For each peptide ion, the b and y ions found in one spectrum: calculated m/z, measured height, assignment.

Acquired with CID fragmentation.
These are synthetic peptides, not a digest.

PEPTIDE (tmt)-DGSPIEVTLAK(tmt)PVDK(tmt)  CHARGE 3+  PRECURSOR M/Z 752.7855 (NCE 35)
1. 345.197 | 11.0 (b1)
2. 376.276 | 32.0 (y1)
3. 402.219 | 3.0 (b2)
4. 489.251 | 14.0 (b3)
5. 491.303 | 5.0 (y2)
6. 522.845 | 13.0 (y5^2)
7. 558.363 | 10.0 (y6^2)
8. 586.303 | 1.0 (b4)
9. 590.371 | 2.0 (y3)
10. 614.905 | 8.0 (y7^2)
11. 665.429 | 11.0 (y8^2)
12. 687.424 | 73.0 (y4)
13. 699.387 | 11.0 (b5)
14. 714.963 | 16.0 (y9^2)
15. 779.484 | 5.0 (y10^2)
16. 785.466 | 100.0 (b11^2)
17. 828.430 | 14.0 (b6)
18. 836.026 | 1.0 (y11^2)
19. 883.527 | 7.0 (b13^2)
20. 884.553 | 22.0 (y12^2)
21. 927.498 | 7.0 (b7)
22. 928.069 | 5.0 (y13^2)
23. 941.040 | 73.0 (b14^2)
24. 956.580 | 20.0 (y14^2)
25. 1028.546 | 7.0 (b8)
26. 1044.682 | 10.0 (y5)
27. 1115.719 | 7.0 (y6)
28. 1141.630 | 4.0 (b9)
29. 1212.667 | 8.0 (b10)
30. 1228.803 | 2.0 (y7)
31. 1329.851 | 1.0 (y8)

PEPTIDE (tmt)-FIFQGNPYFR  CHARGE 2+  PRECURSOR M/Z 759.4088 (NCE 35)
1. 322.187 | 4.0 (y2)
2. 348.677 | 1.0 (y5^2)
3. 377.239 | 62.0 (b1)
4. 485.251 | 1.0 (y3)
5. 490.323 | 52.0 (b2)
6. 582.303 | 31.0 (y4)
7. 637.391 | 34.0 (b3)
8. 696.346 | 8.0 (y5)
9. 753.368 | 19.0 (y6)
10. 765.450 | 20.0 (b4)
11. 822.471 | 16.0 (b5)
12. 881.426 | 28.0 (y7)
13. 936.514 | 95.0 (b6)
14. 1028.495 | 100.0 (y8)
15. 1033.567 | 3.0 (b7)
16. 1141.579 | 73.0 (y9)
17. 1196.630 | 17.0 (b8)
18. 1343.699 | 14.0 (b9)

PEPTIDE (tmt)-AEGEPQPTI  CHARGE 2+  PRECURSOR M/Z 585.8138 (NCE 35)
1. 233.150 | 2.0 (y2)
2. 330.202 | 61.0 (y3)
3. 430.250 | 1.0 (b2)
4. 555.314 | 56.0 (y5)
5. 616.314 | 27.0 (b4)
6. 841.425 | 100.0 (b6)

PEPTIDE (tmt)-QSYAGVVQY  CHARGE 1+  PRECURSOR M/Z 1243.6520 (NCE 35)
1. 358.229 | 3.0 (b1)
2. 445.261 | 8.0 (b2)
3. 608.324 | 20.0 (b3)
4. 679.361 | 30.0 (b4)
5. 736.383 | 48.0 (b5)
6. 835.451 | 100.0 (b6)
7. 934.520 | 91.0 (b7)
8. 1062.578 | 74.0 (b8)

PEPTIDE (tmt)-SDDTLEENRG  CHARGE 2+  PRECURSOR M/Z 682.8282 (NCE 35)
1. 232.140 | 1.0 (y2)
2. 317.202 | 1.0 (b1)
3. 346.183 | 42.0 (y3)
4. 432.229 | 14.0 (b2)
5. 467.217 | 1.0 (y8^2)
6. 475.226 | 30.0 (y4)
7. 524.731 | 2.0 (y9^2)
8. 547.256 | 100.0 (b3)
9. 604.269 | 11.0 (y5)
10. 645.312 | 53.0 (b9^2)
11. 648.304 | 19.0 (b4)
12. 717.353 | 7.0 (y6)
13. 761.388 | 22.0 (b5)
14. 818.400 | 97.0 (y7)
15. 890.430 | 53.0 (b6)
16. 933.427 | 15.0 (y8)
17. 1019.473 | 51.0 (b7)
18. 1048.454 | 2.0 (y9)
19. 1133.516 | 6.0 (b8)

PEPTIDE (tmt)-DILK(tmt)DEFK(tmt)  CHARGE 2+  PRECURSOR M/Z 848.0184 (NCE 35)
1. 345.197 | 7.0 (b1)
2. 376.276 | 8.0 (y1)
3. 458.281 | 7.0 (b2)
4. 464.815 | 1.0 (b4^2)
5. 522.329 | 9.0 (b5^2)
6. 523.344 | 18.0 (y2)
7. 562.839 | 3.0 (y5^2)
8. 571.365 | 5.0 (b3)
9. 586.850 | 3.0 (b6^2)
10. 619.381 | 5.0 (y6^2)
11. 652.387 | 47.0 (y3)
12. 660.384 | 2.0 (b7^2)
13. 675.924 | 100.0 (y7^2)
14. 767.414 | 13.0 (y4)
15. 928.623 | 8.0 (b4)
16. 1043.650 | 49.0 (b5)
17. 1124.672 | 8.0 (y5)
18. 1172.693 | 12.0 (b6)
19. 1237.756 | 7.0 (y6)
20. 1319.761 | 5.0 (b7)
21. 1350.840 | 6.0 (y7)

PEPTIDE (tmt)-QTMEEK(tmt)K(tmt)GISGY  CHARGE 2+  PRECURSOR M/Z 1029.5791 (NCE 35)
1. 358.229 | 4.0 (b1)
2. 459.276 | 4.0 (b2)
3. 590.317 | 3.0 (b3)
4. 603.334 | 1.0 (b6^2)
5. 605.882 | 3.0 (y7^2)
6. 670.403 | 4.0 (y8^2)
7. 719.360 | 10.0 (b4)
8. 734.924 | 3.0 (y9^2)
9. 781.963 | 20.0 (b7^2)
10. 800.444 | 4.0 (y10^2)
11. 810.473 | 31.0 (b8^2)
12. 848.402 | 25.0 (b5)
13. 850.968 | 100.0 (y11^2)
14. 853.498 | 17.0 (y6)
15. 867.015 | 33.0 (b9^2)
16. 910.531 | 19.0 (b10^2)
17. 939.042 | 18.0 (b11^2)
18. 1205.660 | 6.0 (b6)
19. 1210.756 | 12.0 (y7)
20. 1339.799 | 9.0 (y8)
21. 1468.841 | 4.0 (y9)
22. 1599.882 | 4.0 (y10)
23. 1700.929 | 7.0 (y11)

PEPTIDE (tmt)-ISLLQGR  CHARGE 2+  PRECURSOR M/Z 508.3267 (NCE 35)
1. 175.119 | 11.0 (y1)
2. 232.140 | 5.0 (y2)
3. 343.254 | 37.0 (b1)
4. 360.199 | 6.0 (y3)
5. 430.286 | 20.0 (b2)
6. 473.283 | 13.0 (y4)
7. 543.370 | 58.0 (b3)
8. 586.367 | 13.0 (y5)
9. 656.454 | 72.0 (b4)
10. 673.399 | 100.0 (y6)
11. 784.513 | 46.0 (b5)
12. 841.534 | 25.0 (b6)

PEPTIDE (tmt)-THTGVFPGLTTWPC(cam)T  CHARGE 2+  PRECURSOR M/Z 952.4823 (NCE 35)
1. 280.096 | 1.0 (y2)
2. 377.149 | 68.0 (y3)
3. 468.277 | 3.0 (b2)
4. 513.782 | 6.0 (b8^2)
5. 563.228 | 16.0 (y4)
6. 569.324 | 3.0 (b3)
7. 570.324 | 15.0 (b9^2)
8. 620.848 | 6.0 (b10^2)
9. 626.346 | 4.0 (b4)
10. 664.276 | 2.0 (y5)
11. 671.372 | 13.0 (b11^2)
12. 725.414 | 28.0 (b5)
13. 764.411 | 15.0 (b12^2)
14. 765.324 | 3.0 (y6)
15. 812.938 | 1.0 (b13^2)
16. 872.483 | 84.0 (b6)
17. 878.408 | 1.0 (y7)
18. 892.953 | 18.0 (b14^2)
19. 935.429 | 1.0 (y8)
20. 969.536 | 2.0 (b7)
21. 1026.557 | 3.0 (b8)
22. 1032.482 | 42.0 (y9)
23. 1139.641 | 25.0 (b9)
24. 1179.550 | 12.0 (y10)
25. 1240.689 | 13.0 (b10)
26. 1341.736 | 14.0 (b11)
27. 1527.816 | 100.0 (b12)

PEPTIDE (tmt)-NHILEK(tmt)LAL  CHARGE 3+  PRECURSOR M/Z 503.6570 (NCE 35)
1. 241.140 | 7.1 (b2^2)
2. 297.682 | 64.3 (b3^2)
3. 354.224 | 50.0 (b4^2)
4. 418.745 | 28.6 (b5^2)
5. 458.307 | 14.3 (y6^2)
6. 481.272 | 100.0 (b2)
7. 594.356 | 21.4 (b3)
8. 597.374 | 50.0 (b6^2)
9. 653.916 | 14.3 (b7^2)
10. 673.481 | 14.3 (y4)
11. 689.435 | 14.3 (b8^2)
12. 802.524 | 28.6 (y5)
13. 915.608 | 28.6 (y6)

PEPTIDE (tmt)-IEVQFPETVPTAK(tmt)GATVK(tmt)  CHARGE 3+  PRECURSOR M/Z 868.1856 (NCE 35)
1. 343.254 | 8.0 (b1)
2. 376.276 | 14.0 (y1)
3. 472.297 | 26.0 (b2)
4. 475.344 | 5.0 (y2)
5. 531.358 | 5.0 (y6^2)
6. 566.876 | 5.0 (y7^2)
7. 571.365 | 15.0 (b3)
8. 576.392 | 7.0 (y3)
9. 617.400 | 2.0 (y8^2)
10. 647.429 | 6.0 (y4)
11. 665.927 | 93.0 (y9^2)
12. 699.424 | 41.0 (b4)
13. 704.450 | 23.0 (y5)
14. 715.461 | 11.0 (y10^2)
15. 765.985 | 16.0 (y11^2)
16. 830.506 | 4.0 (y12^2)
17. 846.492 | 100.0 (b5)
18. 879.032 | 40.0 (y13^2)
19. 943.545 | 4.0 (b6)
20. 950.053 | 21.0 (b13^2)
21. 952.567 | 19.0 (y14^2)
22. 978.564 | 6.0 (b14^2)
23. 1014.083 | 10.0 (b15^2)
24. 1016.596 | 9.0 (y15^2)
25. 1061.708 | 8.0 (y6)
26. 1064.606 | 10.0 (b16^2)
27. 1066.130 | 9.0 (y16^2)
28. 1072.588 | 8.0 (b7)
29. 1114.141 | 5.0 (b17^2)
30. 1130.651 | 18.0 (y17^2)
31. 1132.745 | 5.0 (y7)
32. 1173.635 | 13.0 (b8)
33. 1233.793 | 4.0 (y8)
34. 1272.704 | 12.0 (b9)
35. 1330.846 | 39.0 (y9)
36. 1429.914 | 3.0 (y10)
37. 1530.962 | 1.0 (y11)
38. 1757.057 | 4.0 (y13)

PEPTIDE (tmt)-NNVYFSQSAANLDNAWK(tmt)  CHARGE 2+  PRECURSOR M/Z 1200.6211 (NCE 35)
1. 344.213 | 2.3 (b1)
2. 376.276 | 18.4 (y1)
3. 458.256 | 17.2 (b2)
4. 557.324 | 17.2 (b3)
5. 562.355 | 12.6 (y2)
6. 633.392 | 4.6 (y3)
7. 659.851 | 2.3 (y10^2)
8. 720.388 | 17.2 (b4)
9. 747.435 | 40.2 (y4)
10. 767.397 | 2.3 (y12^2)
11. 840.931 | 10.3 (y13^2)
12. 862.462 | 13.8 (y5)
13. 867.456 | 12.6 (b5)
14. 922.462 | 3.4 (y14^2)
15. 954.488 | 12.6 (b6)
16. 971.997 | 12.6 (y15^2)
17. 975.546 | 11.5 (y6)
18. 1029.018 | 16.1 (y16^2)
19. 1082.547 | 19.5 (b7)
20. 1089.589 | 19.5 (y7)
21. 1160.626 | 48.3 (y8)
22. 1169.579 | 100.0 (b8)
23. 1231.663 | 6.9 (y9)
24. 1240.616 | 9.2 (b9)
25. 1311.653 | 11.5 (b10)
26. 1318.695 | 18.4 (y10)
27. 1425.696 | 3.4 (b11)
28. 1446.754 | 3.4 (y11)
29. 1533.786 | 14.9 (y12)
30. 1538.780 | 2.3 (b12)
31. 1653.807 | 17.2 (b13)
32. 1680.854 | 6.9 (y13)
33. 1838.887 | 6.9 (b15)
34. 1843.918 | 17.2 (y14)

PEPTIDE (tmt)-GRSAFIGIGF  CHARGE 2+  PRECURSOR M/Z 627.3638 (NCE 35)
1. 223.108 | 10.0 (y2)
2. 287.192 | 1.0 (b1)
3. 336.192 | 2.0 (y3)
4. 374.719 | 16.0 (b5^2)
5. 393.213 | 1.0 (y4)
6. 431.261 | 16.0 (b6^2)
7. 443.293 | 3.0 (b2)
8. 459.772 | 84.0 (b7^2)
9. 506.297 | 3.0 (y5)
10. 516.314 | 100.0 (b8^2)
11. 530.325 | 6.0 (b3)
12. 544.824 | 88.0 (b9^2)
13. 601.362 | 4.0 (b4)
14. 748.430 | 11.0 (b5)
15. 861.514 | 18.0 (b6)
16. 918.536 | 38.0 (b7)
17. 967.536 | 1.0 (y9)
18. 1031.620 | 12.0 (b8)
19. 1088.641 | 5.0 (b9)

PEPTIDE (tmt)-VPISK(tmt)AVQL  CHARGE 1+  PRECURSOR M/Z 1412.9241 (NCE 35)
1. 539.375 | 2.0 (b3)
2. 626.407 | 2.0 (b4)
3. 787.524 | 3.0 (y5)
4. 874.556 | 9.0 (y6)
5. 983.665 | 18.0 (b5)
6. 1054.703 | 35.0 (b6)
7. 1084.693 | 100.0 (y8)
8. 1153.771 | 50.0 (b7)
9. 1281.829 | 51.0 (b8)